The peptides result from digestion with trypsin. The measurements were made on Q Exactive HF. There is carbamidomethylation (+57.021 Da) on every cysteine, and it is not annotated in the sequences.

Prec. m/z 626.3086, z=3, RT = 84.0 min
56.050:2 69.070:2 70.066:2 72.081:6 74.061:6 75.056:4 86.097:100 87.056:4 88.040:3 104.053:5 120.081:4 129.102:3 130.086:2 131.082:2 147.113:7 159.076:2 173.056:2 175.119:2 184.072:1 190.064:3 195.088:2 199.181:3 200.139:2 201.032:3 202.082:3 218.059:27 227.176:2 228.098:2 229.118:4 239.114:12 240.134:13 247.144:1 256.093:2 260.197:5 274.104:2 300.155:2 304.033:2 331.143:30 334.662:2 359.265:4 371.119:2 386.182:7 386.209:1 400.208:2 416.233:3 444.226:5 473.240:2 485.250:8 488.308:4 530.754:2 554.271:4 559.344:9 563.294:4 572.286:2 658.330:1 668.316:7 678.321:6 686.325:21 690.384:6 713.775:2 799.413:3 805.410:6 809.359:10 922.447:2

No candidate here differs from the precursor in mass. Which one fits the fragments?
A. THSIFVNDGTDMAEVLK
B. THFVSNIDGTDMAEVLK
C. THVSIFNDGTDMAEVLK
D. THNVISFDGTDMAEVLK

Best fit: B

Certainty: 99%
Fragment assignments: 86.10 Imm-L/I | 686.33 b6 | 239.11 b2 | 809.36 b15^2+ | 559.34 y5 | 485.25 b4 | 147.11 y1 | 386.18 b3 | 668.32 b6-H2O | 805.41 y7 | 690.38 y6 | 72.08 Imm-V | 74.06 y1^2+ | 260.20 y2 | 104.05 Imm-M | 359.27 y3 | 488.31 y4 | 87.06 Imm-N | 120.08 Imm-F | 554.27 b5-H2O | 229.12 internal-ID | 88.04 Imm-D | 129.10 y1-H2O | 202.08 internal-SN | 799.41 b7 | 530.75 y10-H2O^2+ | 130.09 y1-NH3 | 473.24 y9-H2O^2+ | 159.08 internal-GT | 131.08 internal-GT-CO | 256.09 internal-DGT-H2O | 334.66 b6-H2O^2+ | 173.06 internal-DG | 572.29 b5 | 274.10 internal-DGT | 300.16 internal-AEV | 400.21 b7^2+ | 247.14 internal-FV | 184.07 internal-SN-H2O | 658.33 a6